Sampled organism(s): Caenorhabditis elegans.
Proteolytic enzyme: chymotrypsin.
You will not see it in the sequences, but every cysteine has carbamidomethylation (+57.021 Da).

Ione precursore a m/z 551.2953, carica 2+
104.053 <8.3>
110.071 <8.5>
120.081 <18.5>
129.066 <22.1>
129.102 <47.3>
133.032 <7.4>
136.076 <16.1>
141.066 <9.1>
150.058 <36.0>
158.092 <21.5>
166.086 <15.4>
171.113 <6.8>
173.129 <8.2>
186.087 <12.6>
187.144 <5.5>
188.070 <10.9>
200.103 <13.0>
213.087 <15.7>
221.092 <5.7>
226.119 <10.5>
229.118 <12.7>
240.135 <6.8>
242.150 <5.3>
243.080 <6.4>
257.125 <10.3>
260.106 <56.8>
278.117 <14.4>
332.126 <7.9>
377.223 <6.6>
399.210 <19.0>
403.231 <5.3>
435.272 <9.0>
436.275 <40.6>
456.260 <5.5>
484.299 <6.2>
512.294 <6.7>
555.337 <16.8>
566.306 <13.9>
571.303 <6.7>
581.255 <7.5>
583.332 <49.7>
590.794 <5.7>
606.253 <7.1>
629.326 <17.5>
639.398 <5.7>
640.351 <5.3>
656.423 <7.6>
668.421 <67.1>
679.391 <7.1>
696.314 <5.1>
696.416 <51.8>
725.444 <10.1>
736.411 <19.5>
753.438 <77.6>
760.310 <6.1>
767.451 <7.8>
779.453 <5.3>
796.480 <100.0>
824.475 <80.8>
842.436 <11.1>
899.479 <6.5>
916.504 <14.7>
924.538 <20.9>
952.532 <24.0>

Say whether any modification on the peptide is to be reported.
Nope.

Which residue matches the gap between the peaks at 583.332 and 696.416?
They sit 113.084 apart, and that matches leucine or isoleucine (L/I) (residue mass 113.084).

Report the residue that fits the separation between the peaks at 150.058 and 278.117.
Measured gap 128.059 versus residue mass 128.059: a match to glutamine (Q).

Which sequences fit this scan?
NAGRIAIGAQM
Confidence: 0.99
Next best: n/a

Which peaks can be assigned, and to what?
796.480 = a(9) | 824.475 = b(9) | 753.438 = b(8) | 668.421 = a(7) | 260.106 = y(2)-H2O | 696.416 = b(7) | 583.332 = b(6) | 150.058 = y(1) | 952.532 = b(10) | 129.066 = AG internal | 158.092 = a(2) | 924.538 = a(10) | 736.411 = b(8)-NH3 | 399.210 = b(4) | 555.337 = a(6) | 916.504 = y(9) | 278.117 = y(2) | 566.306 = b(6)-NH3 | 200.103 = AQ internal | 186.087 = b(2) | 257.125 = GAQ internal | 725.444 = a(8) | 104.053 = M immonium | 332.126 = y(3)-NH3 | 679.391 = b(7)-NH3 | 171.113 = IG internal | 512.294 = b(5) | 377.223 = b(8)++ | 899.479 = y(9)-NH3 | 484.299 = a(5) | 242.150 = AIG internal

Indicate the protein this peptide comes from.
Short/branched chain specific acyl-CoA dehydrogenase, mitochondrial (acdh-1, H2KZG6), residues 282 to 292.